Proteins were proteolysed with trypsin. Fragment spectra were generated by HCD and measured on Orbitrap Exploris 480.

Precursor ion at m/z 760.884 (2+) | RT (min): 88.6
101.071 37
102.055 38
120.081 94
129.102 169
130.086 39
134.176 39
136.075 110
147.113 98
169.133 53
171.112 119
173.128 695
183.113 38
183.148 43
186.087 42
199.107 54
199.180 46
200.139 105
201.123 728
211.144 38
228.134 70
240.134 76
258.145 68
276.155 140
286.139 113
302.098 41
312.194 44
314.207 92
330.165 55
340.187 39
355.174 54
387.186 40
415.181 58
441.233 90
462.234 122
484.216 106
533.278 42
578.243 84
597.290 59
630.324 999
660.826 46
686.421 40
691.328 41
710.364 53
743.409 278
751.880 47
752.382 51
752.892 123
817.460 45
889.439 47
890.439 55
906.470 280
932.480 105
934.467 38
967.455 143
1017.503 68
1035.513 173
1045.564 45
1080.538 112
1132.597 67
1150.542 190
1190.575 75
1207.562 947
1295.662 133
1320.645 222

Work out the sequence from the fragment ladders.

The precursor ion at m/z 760.884 carries charge 2+, so its neutral mass is 1519.753 Da.

The y series is read from the C-terminus and starts from water plus a proton (19.018):
y1 147.113: +128.095 = K
y2 276.155: +129.042 = E
y3 462.234: +186.079 = W
y5 630.324: +168.090 = possibly A + P
y6 743.409: +113.085 = L/I
y7 906.470: +163.061 = Y
y8 1035.513: +129.043 = E
y9 1150.542: +115.029 = D
y10 1207.562: +57.020 = G
y11 1320.645: +113.083 = L/I
What remains between the final y ion and the whole peptide (MH+)? 200.12 = possibly L/I + S, or T + V

The b series is read from the N-terminus and starts from a proton (1.007):
b2 201.123: +200.116 = possibly L/I + S, or T + V
b3 314.207: +113.084 = L/I

Putting the steps together: <gap 200.116>LGDEYL<gap 168.090>WEK. This is not a full sequence. L = Leu or Ile.

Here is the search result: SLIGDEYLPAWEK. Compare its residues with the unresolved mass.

Gap 200.116 -> SL (200.116)
Gap 168.090 -> PA (168.090)
Whole peptide: calculated 1519.756 Da, measured 1519.753.

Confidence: 99%
Peak assignments: 102.055 is imm E, 129.102 is y1-H2O+, 130.086 is y1-NH3+, 136.075 is imm Y, 147.113 is y1+, 171.112 is internal-IG, 173.128 is a2+, 183.113 is b2-H2O+, 183.148 is internal-LP-CO, 201.123 is b2+, 211.144 is internal-LP, 258.145 is y2-H2O+, 276.155 is y2+, 286.139 is internal-IGD, 302.098 is internal-GDE, 314.207 is b3+, 355.174 is internal-PAW, 415.181 is internal-IGDE, 462.234 is y3+, 484.216 is internal-PAWE, 597.290 is b6-H2O+, 630.324 is y5+, 660.826 is y11++, 743.409 is y6+, 751.880 is parent-H2O++, 752.382 is parent-H2O++ 13C, 889.439 is y7-NH3+, 906.470 is y7+, 1017.503 is y8-H2O+, 1035.513 is y8+, 1150.542 is y9+, 1207.562 is y10+, 1320.645 is y11+
Another precursor seems to contribute: TPLELGFMQVEKE/2 at m/z 760.89, with 199.107 is b2+, 312.194 is b3+, 441.233 is b4+, 967.455 is y8+, 1080.538 is y9+